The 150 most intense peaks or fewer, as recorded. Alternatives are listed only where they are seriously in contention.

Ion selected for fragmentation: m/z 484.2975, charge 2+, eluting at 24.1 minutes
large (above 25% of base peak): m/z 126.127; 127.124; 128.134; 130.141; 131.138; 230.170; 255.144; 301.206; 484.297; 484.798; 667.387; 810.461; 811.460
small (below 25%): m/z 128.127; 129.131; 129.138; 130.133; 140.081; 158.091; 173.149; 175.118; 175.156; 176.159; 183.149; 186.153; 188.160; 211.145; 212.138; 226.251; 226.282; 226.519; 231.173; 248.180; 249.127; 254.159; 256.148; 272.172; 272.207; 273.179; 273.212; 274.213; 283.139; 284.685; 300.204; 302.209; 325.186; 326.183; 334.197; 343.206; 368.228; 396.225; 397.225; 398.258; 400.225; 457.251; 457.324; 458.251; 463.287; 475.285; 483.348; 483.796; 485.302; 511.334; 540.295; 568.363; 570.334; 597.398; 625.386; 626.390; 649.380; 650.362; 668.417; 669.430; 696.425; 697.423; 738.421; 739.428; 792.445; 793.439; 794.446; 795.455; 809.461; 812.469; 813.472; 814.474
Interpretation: (tmt)-APLGGAPR
Estimated confidence: firm
Other candidates: -
Modified residues: a TMT 6/10/11-plex tag on the N-terminus; Elemental formula: C40[13C]4H75N12[15N]O11; Error: -0.9 ppm; Share of listed intensity explained: 74%; Bonds covered: 7 of 7; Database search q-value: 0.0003; Taxon: Homo sapiens; Precursor neutral mass: 966.580 Da
Peak identities:
y1	175.118
y2	272.172
y3	343.206
y4	400.225
y5	457.251
y6	570.334
y7	667.387
y7++	334.197
b1	301.206
b2	398.258
b4	568.363
b5	625.386
b6	696.425
y1-NH3	158.091
y2-H2O	254.159
y2-NH3	255.144
y3-NH3	326.183
y7-NH3	650.362
a1	273.212
parent++	484.297
PL-CO internal	183.149
PL internal	211.145
GGAP internal	283.139
PLGG internal	325.186
PLGGA internal	396.225
tag ion	230.170
reporter ion	126.127
reporter ion	127.124
reporter ion	128.127
reporter ion	128.134
reporter ion	129.131
reporter ion	129.138
reporter ion	130.133
reporter ion	130.141
reporter ion	131.138
tag ion M+1	231.173
y2-NH3 M+1	256.148
y2 M+1	273.179
a1 M+1	274.213
b1 M+1	302.209
PLGGA internal M+1	397.225
y5 M+1	458.251
parent++ M+1	484.798
parent++ M+2	485.302
b5 M+1	626.390
b6 M+1	697.423

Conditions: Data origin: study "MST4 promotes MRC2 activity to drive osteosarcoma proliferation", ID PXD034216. Species of origin: Homo sapiens. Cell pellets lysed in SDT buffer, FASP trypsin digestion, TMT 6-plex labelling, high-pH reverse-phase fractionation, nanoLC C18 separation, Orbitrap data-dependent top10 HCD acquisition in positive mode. Enzymatic digestion was performed using trypsin. The peptide ions were fragmented by HCD; the mass spectrometer was Orbitrap Fusion.